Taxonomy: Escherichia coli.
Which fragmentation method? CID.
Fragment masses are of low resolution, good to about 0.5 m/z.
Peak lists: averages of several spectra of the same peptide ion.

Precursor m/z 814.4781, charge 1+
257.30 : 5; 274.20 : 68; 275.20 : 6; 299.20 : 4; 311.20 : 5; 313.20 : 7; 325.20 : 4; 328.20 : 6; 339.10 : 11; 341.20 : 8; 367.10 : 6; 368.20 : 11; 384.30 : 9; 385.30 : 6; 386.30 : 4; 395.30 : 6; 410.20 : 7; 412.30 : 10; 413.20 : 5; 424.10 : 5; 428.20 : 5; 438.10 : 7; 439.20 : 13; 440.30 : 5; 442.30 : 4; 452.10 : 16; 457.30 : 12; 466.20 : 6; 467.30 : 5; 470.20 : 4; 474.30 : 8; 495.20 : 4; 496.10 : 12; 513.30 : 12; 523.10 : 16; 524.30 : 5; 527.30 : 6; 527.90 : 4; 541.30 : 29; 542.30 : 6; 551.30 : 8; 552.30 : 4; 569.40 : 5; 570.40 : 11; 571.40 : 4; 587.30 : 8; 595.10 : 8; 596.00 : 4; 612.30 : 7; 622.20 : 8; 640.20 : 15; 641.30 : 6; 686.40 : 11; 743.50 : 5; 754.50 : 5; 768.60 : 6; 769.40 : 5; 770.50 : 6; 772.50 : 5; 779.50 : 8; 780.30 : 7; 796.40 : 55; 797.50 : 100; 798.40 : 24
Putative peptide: AGVLAEVR
Confidence in the match: 99%
Other candidates: none found
PTMs: none | Formula: C35H63N11O11 | Theoretical neutral mass: 813.4709 Da | Explained intensity: 45% | From protein: Small ribosomal subunit protein bS21 (rpsU, P68679) | Protein's organism: Escherichia coli
Fragment assignments: y2 (274.20), b4 (341.20), a5 (384.30), b5 (412.30), a6 (513.30), b6 (541.30), b6 iso1 (542.30), y5 (587.30), y6 (686.40), precursor-H2O (796.40), precursor-NH3 (797.50)